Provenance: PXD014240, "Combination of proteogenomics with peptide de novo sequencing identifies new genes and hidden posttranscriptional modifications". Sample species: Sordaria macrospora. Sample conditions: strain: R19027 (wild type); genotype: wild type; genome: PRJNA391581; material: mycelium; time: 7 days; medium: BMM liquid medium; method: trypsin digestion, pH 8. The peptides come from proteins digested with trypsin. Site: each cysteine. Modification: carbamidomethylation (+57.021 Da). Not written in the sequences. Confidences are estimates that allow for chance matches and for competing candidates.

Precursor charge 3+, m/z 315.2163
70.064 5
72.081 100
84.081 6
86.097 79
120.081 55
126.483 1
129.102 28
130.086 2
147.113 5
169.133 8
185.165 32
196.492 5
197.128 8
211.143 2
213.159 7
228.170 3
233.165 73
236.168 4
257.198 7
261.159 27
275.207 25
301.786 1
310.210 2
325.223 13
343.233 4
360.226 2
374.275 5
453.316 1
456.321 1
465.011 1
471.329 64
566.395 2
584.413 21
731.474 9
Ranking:
1) VLFLPVKK, 0.99
Mods: none
Molecular formula: C48H82N10O9
Precursor mass error: +0.5 ppm
Backbone bonds with an ion: 6 of 7
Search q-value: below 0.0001
Organism: Sordaria macrospora
Observed mass: 942.627 Da
Order not fixed by the main ion series: V1-L2
Explained peaks: 147.113 -> y1, 275.207 -> y2, 374.275 -> y3, 471.329 -> y4, 236.168 -> y4 2+, 584.413 -> y5, 731.474 -> y6, 213.159 -> b2, 360.226 -> b3, 129.102 -> y1-H2O, 130.086 -> y1-NH3, 257.198 -> y2-H2O, 453.316 -> y4-H2O, 185.165 -> a2, 169.133 -> int(PV-CO), 197.128 -> int(PV), 211.143 -> int(LP), 228.170 -> int(VK), 233.165 -> int(LF-CO), 261.159 -> int(LF), 310.210 -> int(LPV), 325.223 -> int(PVK), 70.064 -> immonium P, 72.081 -> immonium V, 84.081 -> immonium K-NH3, 86.097 -> immonium L/I, 120.081 -> immonium F